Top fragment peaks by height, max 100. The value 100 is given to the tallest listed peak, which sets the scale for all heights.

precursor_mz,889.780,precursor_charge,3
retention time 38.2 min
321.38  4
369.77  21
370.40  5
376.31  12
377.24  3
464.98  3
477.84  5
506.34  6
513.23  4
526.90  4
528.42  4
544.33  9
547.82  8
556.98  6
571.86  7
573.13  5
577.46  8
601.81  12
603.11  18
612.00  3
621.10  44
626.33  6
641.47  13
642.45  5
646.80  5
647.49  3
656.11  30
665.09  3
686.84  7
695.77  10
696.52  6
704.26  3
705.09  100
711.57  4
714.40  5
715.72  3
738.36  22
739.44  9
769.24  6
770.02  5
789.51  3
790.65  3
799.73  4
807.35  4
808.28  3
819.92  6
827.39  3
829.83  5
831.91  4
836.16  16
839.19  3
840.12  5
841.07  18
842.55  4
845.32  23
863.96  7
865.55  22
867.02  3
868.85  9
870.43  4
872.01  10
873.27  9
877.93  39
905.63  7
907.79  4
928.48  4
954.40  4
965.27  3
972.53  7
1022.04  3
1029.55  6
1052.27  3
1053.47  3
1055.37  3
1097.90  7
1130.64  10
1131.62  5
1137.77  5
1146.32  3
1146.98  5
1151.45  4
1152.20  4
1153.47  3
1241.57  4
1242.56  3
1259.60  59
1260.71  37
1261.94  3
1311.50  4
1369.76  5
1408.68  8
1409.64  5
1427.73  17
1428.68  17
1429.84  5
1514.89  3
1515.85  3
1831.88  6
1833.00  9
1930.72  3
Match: (+229.16)-SPVLSNTTTEPASTM(+15.99)S(+79.97)PPPAK(+229.16) (0.98)
Modified residues: a TMT 6/10/11-plex tag on the N-terminus, oxidation on M15, phosphorylation on S16 and a TMT 6/10/11-plex tag on K21
Chemical formula: C106[13C]8H190N25[15N]2O41PS
Share of listed intensity explained: 58%
Source protein: Ubiquitin carboxyl-terminal hydrolase 36 (USP36, Q9P275)
Observed mass: 2666.318 Da
Stretches of unproven order: S1-V3, S5-N6, T14-S16, P19-A20
Explained peaks:
369.77: y5++
376.31: y1+
377.24: y1+ isotope
477.84: y7-H3PO4++
513.23: b3+
528.42: y8-H3PO4++
544.33: y3+
571.86: y9-H3PO4++
621.10: y9++ or b10-H2O++
626.33: b4+
641.47: y4+
642.45: y4+ isotope
656.11: y10++ or y11-H3PO4++
695.77: y11-H2O++
705.09: y11++
714.40: b12++
738.36: y5+
739.44: y5+ isotope
819.92: y13++
827.39: b6+
870.43: y14++
872.01: y15-H3PO4++
873.27: b15-H2O++ or b15-NH3++
928.48: b7+
972.53: y17-H3PO4++
1029.55: b8+
1130.64: b9+
1131.62: b9+ isotope
1153.47: y8+
1259.60: b10+
1260.71: b10+ isotope
1311.50: y10+
1408.68: y11+
1409.64: y11+ isotope
1427.73: b12+
1428.68: b12+ isotope
1514.89: b13+
1515.85: b13+ isotope
1831.88: b16-H3PO4+

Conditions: The sample was taken from Homo sapiens. Recorded for this sample: strain: HEK293T; material: cells; extract: phosphopeptide enrichment (Fe-NTA); fraction: 6. Digestion enzyme: trypsin. Data were collected with CID fragmentation on Orbitrap Fusion Lumos. Fragments were measured at unit resolution, so match them within 0.5 m/z.